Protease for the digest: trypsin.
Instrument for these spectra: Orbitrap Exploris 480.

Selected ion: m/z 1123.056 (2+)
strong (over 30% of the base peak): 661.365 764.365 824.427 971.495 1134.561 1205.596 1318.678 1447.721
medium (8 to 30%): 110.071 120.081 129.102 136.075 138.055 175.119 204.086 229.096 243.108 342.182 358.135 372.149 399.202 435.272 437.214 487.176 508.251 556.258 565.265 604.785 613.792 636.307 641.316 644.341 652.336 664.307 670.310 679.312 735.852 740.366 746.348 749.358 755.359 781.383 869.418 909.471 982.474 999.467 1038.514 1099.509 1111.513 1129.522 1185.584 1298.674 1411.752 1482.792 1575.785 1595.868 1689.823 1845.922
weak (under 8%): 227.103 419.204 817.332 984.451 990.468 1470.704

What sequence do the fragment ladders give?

Precursor (2+) at m/z 1123.056: neutral mass 2244.097 Da.

The y ladder begins at 19.018 (water plus a proton) and is read from the C-terminus:
y1 175.119: +156.101 = R
y? 652.336: +477.217 = unidentified residues
y? 781.383: +129.047 = E
y? 909.471: +128.088 = K
y? 1038.514: +129.043 = E
y? 1185.584: +147.070 = F
y? 1298.674: +113.090 = L/I
y? 1411.752: +113.078 = L/I
y? 1482.792: +71.040 = A
y? 1595.868: +113.076 = L/I
Remainder from the last y ion to MH+: 649.24 = unidentified residues

The b ladder begins at 1.007 (a proton) and is read from the N-terminus:
b2 229.096: +228.089 = a gap consistent with M + P, or N + N
b3 358.135: +129.039 = E
b4 487.176: +129.041 = E

Between the cleavages of b 487.176 and y 1595.868, by the precursor mass: 163.07 = Y

The steps fix <gap 228.089>EEYLALLFEKE<gap 477.217>R, where a mass stands for residues that they leave open. L = Leu or Ile.

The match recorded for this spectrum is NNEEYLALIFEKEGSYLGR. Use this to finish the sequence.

NN weighs 228.086, for the gap of 228.089.
GSYLG weighs 477.222, for the gap of 477.217.
Peptide mass: 2244.106 Da (calculated).

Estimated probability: 99%
Annotated peaks: F immonium at 120.081; Y immonium at 136.075; y1 at 175.119; b2 at 229.096; b3 at 358.135; b4 at 487.176; y6 at 652.336; y7 at 781.383; b7-17 at 817.332; b15^2+ at 869.418; y8 at 909.471; y9 at 1038.514; y10 at 1185.584; y11 at 1298.674; y12 at 1411.752; y13 at 1482.792; y14 at 1595.868